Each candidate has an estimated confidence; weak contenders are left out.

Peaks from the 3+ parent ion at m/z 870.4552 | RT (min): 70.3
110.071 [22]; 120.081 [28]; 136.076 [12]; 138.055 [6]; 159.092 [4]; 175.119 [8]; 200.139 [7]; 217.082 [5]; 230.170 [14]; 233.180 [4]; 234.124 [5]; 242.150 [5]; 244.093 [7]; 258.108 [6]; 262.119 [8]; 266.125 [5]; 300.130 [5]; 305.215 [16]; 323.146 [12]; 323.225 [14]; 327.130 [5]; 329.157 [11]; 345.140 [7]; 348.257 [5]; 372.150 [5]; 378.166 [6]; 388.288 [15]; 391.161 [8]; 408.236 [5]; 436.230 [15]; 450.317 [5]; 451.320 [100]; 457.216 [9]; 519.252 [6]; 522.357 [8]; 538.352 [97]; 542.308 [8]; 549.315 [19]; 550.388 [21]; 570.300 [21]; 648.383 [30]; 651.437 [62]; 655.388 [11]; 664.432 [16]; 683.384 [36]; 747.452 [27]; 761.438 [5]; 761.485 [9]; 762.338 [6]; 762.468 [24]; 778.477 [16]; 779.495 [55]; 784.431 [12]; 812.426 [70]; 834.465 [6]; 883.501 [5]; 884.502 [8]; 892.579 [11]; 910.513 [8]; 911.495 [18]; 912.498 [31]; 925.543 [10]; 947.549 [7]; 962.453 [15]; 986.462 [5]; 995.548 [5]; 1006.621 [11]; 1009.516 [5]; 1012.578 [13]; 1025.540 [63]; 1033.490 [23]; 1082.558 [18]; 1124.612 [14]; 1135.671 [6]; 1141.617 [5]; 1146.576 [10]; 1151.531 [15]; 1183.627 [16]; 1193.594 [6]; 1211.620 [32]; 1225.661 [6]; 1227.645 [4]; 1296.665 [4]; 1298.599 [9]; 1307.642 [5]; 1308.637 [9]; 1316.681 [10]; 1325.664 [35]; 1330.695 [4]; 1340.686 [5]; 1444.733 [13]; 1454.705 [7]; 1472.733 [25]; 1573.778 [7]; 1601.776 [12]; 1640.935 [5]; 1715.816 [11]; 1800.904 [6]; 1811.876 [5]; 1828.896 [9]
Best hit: GAHGIIVVYDVTDQESFNNVK[+304.2071]
Confidence: 0.99
Other contenders: none found
Mods: a TMTpro tag on K21
Elemental formula: C110[13C]7H182N28[15N]2O37
Intensity explained: 33%
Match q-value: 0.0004
Peak identities: 110.071 [imm H], 120.081 [imm F], 136.076 [imm Y], 266.125 [b3], 305.215 [whole tag], 323.146 [b4], 327.130 [internal-TDQ-18], 345.140 [internal-TDQ], 378.166 [internal-VYD], 408.236 [a5], 436.230 [b5], 451.320 [y1], 549.315 [b6], 550.388 [y2], 648.383 [b7], 664.432 [y3], 747.452 [b8], 778.477 [y4], 910.513 [b9], 925.543 [y5], 995.548 [y6-17], 1012.578 [y6], 1025.540 [b10], 1124.612 [b11], 1141.617 [y7], 1225.661 [b12], 1340.686 [b13]

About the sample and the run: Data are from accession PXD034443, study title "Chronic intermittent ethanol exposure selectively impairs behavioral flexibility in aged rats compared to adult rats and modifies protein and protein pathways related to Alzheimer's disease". Sample: Rattus norvegicus. The sample: material: hippocampus; time: young adult (8 weeks old at start); tmt mix: ethanol gavage and water gavage rats; fraction: 18. The digest was prepared with trypsin. These spectra were measured on Q Exactive HF.